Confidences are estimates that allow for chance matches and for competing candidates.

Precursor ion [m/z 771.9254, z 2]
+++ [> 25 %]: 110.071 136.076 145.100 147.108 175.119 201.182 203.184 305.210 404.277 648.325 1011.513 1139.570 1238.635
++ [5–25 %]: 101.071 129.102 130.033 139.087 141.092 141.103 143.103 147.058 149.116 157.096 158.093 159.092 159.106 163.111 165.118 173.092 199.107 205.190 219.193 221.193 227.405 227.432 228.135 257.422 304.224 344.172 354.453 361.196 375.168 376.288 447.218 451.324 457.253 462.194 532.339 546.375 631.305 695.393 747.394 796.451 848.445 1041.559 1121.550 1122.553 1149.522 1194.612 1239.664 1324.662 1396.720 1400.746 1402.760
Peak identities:
175.12  y1+ +R
361.20  y2+ +W
648.33  y4+ +C(pam)I
747.39  y5+ +V
848.45  y6+ +T
1011.51  y7+ +Y
1139.57  y8+ +Q
404.28  b1+ +(itraq8)-V
532.34  b2+ +Q
695.39  b3+ +Y
796.45  b4+ +T
158.09  y1-NH3+
344.17  y2-NH3+
457.25  y3-NH3+
631.31  y4-NH3+
1121.55  y8-H2O+
1122.55  y8-NH3+
376.29  a1+
375.17  internal TVC(pam)
101.07  imm Q
136.08  imm Y
159.09  imm W
305.21  cleaved tag
Possible peptides:
1. (itraq8)-VQYTVC(pam)IWR (confidence 0.75)
2. other (confidence 0.25)
Neutral mass: 1541.836 Da

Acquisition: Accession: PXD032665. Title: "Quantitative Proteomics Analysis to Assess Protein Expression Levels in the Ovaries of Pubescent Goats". Biological source: Capra hircus. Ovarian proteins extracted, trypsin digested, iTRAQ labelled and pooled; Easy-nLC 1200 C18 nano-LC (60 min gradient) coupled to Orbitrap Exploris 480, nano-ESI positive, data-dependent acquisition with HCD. Conditions of this sample: strain: Anhui white goat; material: ovary; itraq mix: prepubertal and pubertal ovaries. Peptides were produced with trypsin as the protease.